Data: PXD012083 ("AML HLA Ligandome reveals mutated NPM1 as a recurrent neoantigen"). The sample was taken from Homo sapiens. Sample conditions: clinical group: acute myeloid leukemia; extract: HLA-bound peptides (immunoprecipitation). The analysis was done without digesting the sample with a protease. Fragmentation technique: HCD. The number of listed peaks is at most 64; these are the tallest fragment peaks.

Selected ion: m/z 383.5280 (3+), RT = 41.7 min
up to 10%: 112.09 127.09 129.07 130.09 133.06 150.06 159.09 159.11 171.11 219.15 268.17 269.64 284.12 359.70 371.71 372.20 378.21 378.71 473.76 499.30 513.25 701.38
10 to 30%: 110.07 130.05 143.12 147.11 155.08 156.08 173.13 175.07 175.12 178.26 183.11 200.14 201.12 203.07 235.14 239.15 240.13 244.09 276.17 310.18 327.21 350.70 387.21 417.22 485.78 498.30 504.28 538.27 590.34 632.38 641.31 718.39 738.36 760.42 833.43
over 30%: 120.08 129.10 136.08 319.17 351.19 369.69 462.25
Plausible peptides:
#1 DSIDQKWTR (prob. 0.99)
PTMs: none
Molecular formula: C49H77N15O17
Calculated monoisotopic mass: 1147.5622 Da
Matched intensity: 29%
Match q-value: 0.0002
Protein match: 1-phosphatidylinositol 4,5-bisphosphate phosphodiesterase gamma-2 (PLCG2, P16885)
Location: 485-493
Species: Homo sapiens
Measured neutral mass: 1147.562 Da
Peaks accounted for: 112.09: Imm-R-NH3, 159.09: Imm-W, 175.07: a2, 175.12: y1, 203.07: b2, 276.17: y2, 350.70: y5-H2O²⁺, 351.19: y5-NH3²⁺, 359.70: y5²⁺, 417.22: y6²⁺, 462.25: y3, 473.76: y7²⁺, 590.34: y4, 701.38: y5-NH3, 718.39: y5, 833.43: y6